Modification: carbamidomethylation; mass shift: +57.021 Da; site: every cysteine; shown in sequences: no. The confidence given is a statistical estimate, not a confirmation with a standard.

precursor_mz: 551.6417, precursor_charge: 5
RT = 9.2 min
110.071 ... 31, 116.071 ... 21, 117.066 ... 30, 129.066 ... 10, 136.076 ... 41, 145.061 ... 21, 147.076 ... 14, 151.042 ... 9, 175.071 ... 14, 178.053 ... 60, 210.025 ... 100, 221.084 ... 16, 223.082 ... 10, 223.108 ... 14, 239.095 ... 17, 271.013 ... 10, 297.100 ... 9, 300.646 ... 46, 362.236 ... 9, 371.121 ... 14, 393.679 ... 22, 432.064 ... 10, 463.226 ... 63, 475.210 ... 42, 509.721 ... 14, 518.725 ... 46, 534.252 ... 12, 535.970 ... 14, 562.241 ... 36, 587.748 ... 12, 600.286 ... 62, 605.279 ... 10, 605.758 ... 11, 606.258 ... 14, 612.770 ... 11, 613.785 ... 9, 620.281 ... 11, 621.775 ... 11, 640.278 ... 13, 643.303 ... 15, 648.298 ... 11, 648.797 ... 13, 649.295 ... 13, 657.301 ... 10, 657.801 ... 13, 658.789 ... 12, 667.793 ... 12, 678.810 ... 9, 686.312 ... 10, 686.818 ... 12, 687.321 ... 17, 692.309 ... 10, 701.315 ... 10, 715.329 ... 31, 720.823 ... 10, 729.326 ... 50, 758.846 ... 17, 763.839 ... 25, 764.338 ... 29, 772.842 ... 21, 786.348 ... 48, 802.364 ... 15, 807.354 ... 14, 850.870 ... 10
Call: SGQSSRGERHGSSSGSSSSYGQ(+0.98)HGSGSR (prob. 0.80) / something unlisted (prob. 0.20)
Precursor neutral mass: 2753.172 Da
Fragment matches:
110.071 ... 31 imm H, 116.071 ... 21 unknown, 117.066 ... 30 a2+, 129.066 ... 10 unknown, 136.076 ... 41 imm Y, 145.061 ... 21 b2+, 147.076 ... 14 internal-SS-CO, 151.042 ... 9 unknown, 175.071 ... 14 internal-SS, 178.053 ... 60 unknown, 210.025 ... 100 unknown, 221.084 ... 16 unknown, 223.082 ... 10 unknown, 223.108 ... 14 unknown, 239.095 ... 17 unknown, 271.013 ... 10 unknown, 297.100 ... 9 unknown, 300.646 ... 46 y6++, 362.236 ... 9 unknown, 371.121 ... 14 unknown, 393.679 ... 22 y8++, 432.064 ... 10 unknown, 463.226 ... 63 y5+, 475.210 ... 42 y9++, 509.721 ... 14 y10-H2O++, 518.725 ... 46 y10++, 534.252 ... 12 unknown, 535.970 ... 14 unknown, 562.241 ... 36 y11++, 587.748 ... 12 unknown, 600.286 ... 62 y6+, 605.279 ... 10 unknown, 605.758 ... 11 y12++, 606.258 ... 14 y12++ M+1, 612.770 ... 11 unknown, 613.785 ... 9 b12++, 620.281 ... 11 unknown, 621.775 ... 11 unknown, 640.278 ... 13 unknown, 643.303 ... 15 unknown, 648.298 ... 11 b13-H2O++, 648.797 ... 13 b13-H2O++ M+1, 649.295 ... 13 b13-H2O++ M+2, 657.301 ... 10 b13++, 657.801 ... 13 b13++ M+1, 658.789 ... 12 unknown, 667.793 ... 12 unknown, 678.810 ... 9 unknown, 686.312 ... 10 unknown, 686.818 ... 12 unknown, 687.321 ... 17 unknown, 692.309 ... 10 b14-NH3++, 701.315 ... 10 unknown, 715.329 ... 31 unknown, 720.823 ... 10 unknown, 729.326 ... 50 y7+, 758.846 ... 17 unknown, 763.839 ... 25 b16-H2O++, 764.338 ... 29 b16-H2O++ M+1, 772.842 ... 21 b16++, 786.348 ... 48 y8+, 802.364 ... 15 unknown, 807.354 ... 14 b17-H2O++, 850.870 ... 10 b18-H2O++

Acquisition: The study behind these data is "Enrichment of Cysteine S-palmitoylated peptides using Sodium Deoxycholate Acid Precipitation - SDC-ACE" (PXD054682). Organisms in this study: Acyrthosiphon pisum and Mus musculus. Conditions of this sample: material: tissue membrane protein fraction (pooled TMT mix of six tissues); tmt channels: kidney, heart, brain, liver, brown adipose tissue, white adipose tissue (2 replicates each), tissue mixture; extract: SDC-ACE enriched de-palmitoylated peptides; method: TMTpro labelling, high pH RP fractionation, Orbitrap Exploris 480, HCD; fraction: high pH fraction 02. Peptides were generated by digestion with trypsin. Peptides were fragmented with HCD.